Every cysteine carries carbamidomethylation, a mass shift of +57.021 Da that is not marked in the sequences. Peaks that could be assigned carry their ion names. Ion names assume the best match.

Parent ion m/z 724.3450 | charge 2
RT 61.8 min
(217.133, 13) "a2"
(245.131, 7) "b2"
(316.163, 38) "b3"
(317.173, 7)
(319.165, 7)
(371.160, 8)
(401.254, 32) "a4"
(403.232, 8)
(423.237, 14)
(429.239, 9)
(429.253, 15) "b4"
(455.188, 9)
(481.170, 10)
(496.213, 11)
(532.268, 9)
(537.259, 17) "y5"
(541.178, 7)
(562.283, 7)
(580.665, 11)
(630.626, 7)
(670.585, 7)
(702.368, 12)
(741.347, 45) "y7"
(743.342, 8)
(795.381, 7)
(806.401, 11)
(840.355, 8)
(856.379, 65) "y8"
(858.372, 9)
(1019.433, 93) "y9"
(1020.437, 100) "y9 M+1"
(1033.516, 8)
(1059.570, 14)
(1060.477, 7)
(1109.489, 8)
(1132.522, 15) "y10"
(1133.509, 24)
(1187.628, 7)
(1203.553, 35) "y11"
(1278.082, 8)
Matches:
  MLAIYDGFDGFAK: 99%
Modified residues: none
Calculated mass: 1446.6853 Da
Error: -6.8 ppm
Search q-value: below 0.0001
Order not fixed by the main ion series: M1-L2, G7-F8, D9-K13

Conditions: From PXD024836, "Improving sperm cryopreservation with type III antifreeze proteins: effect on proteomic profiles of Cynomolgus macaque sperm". Sample conditions: organism: Macaca fascicularis; material: sperm. Proteins were subjected to digestion with trypsin. Spectra were acquired on timsTOF Pro.